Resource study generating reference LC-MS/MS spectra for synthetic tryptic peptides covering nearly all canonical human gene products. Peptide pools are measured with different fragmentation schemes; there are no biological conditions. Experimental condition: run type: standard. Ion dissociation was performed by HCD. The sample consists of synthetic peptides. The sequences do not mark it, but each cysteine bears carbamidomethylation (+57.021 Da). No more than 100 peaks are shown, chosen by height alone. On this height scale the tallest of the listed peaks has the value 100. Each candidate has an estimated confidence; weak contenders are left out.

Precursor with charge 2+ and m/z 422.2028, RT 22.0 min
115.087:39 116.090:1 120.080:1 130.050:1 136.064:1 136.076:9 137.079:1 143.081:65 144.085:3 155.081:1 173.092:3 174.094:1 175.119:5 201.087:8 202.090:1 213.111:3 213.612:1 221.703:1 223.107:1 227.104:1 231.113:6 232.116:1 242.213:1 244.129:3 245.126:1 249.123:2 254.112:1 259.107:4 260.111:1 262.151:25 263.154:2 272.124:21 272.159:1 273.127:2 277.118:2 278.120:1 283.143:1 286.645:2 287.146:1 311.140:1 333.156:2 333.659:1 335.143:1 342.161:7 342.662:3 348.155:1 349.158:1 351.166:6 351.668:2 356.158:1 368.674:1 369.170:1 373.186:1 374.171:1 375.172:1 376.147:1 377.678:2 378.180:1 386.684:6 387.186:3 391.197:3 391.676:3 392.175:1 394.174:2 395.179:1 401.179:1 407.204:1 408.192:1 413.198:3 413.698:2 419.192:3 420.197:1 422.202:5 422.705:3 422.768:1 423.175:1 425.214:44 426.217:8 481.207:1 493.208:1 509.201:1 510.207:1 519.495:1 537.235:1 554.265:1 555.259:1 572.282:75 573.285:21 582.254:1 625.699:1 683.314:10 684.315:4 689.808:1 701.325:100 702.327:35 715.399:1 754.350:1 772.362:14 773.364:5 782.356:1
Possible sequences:
1) AAEFYSR (secure)
Modifications: none
Theoretical neutral mass: 842.3923 Da
Precursor error: -1.4 ppm
Share of listed intensity explained: 95%
Cleavages seen: 6 of 6
Precursor neutral mass: 842.391 Da
Explained peaks: 175.119 = y1; 262.151 = y2; 425.214 = y3; 572.282 = y4; 286.645 = y4++; 701.325 = y5; 351.166 = y5++; 772.362 = y6; 386.684 = y6++; 143.081 = b2; 272.124 = b3; 419.192 = b4; 582.254 = b5; 245.126 = y2-NH3; 407.204 = y3-H2O; 408.192 = y3-NH3; 555.259 = y4-NH3; 683.314 = y5-H2O; 342.161 = y5-H2O++; 754.350 = y6-H2O; 377.678 = y6-H2O++; 254.112 = b3-H2O; 401.179 = b4-H2O; 115.087 = a2; 244.129 = a3; 391.197 = a4; 554.265 = a5; 413.198 = p-H2O++; 422.202 = p++; 173.092 = internal-AE-CO; 201.087 = internal-AE; 249.123 = internal-EF-CO; 259.107 = internal-EF-H2O; 277.118 = internal-EF; 283.143 = internal-FY-CO; 311.140 = internal-FY; 348.155 = internal-AEF; 120.080 = Imm-F; 136.076 = Imm-Y; 116.090 = a2 iso1; 137.079 = Imm-Y iso1; 144.085 = b2 iso1; 174.094 = internal-AE-CO iso1; 202.090 = internal-AE iso1; 260.111 = internal-EF-H2O iso1; 263.154 = y2 iso1; 273.127 = b3 iso1; 278.120 = internal-EF iso1; 287.146 = y4++ iso1; 342.662 = y5-H2O++ iso1; 349.158 = internal-AEF iso1; 351.668 = y5++ iso1; 378.180 = y6-H2O++ iso1; 387.186 = y6++ iso1; 413.698 = p-H2O++ iso1; 420.197 = b4 iso1; 422.705 = p++ iso1; 426.217 = y3 iso1; 573.285 = y4 iso1; 684.315 = y5-H2O iso1; 702.327 = y5 iso1; 773.364 = y6 iso1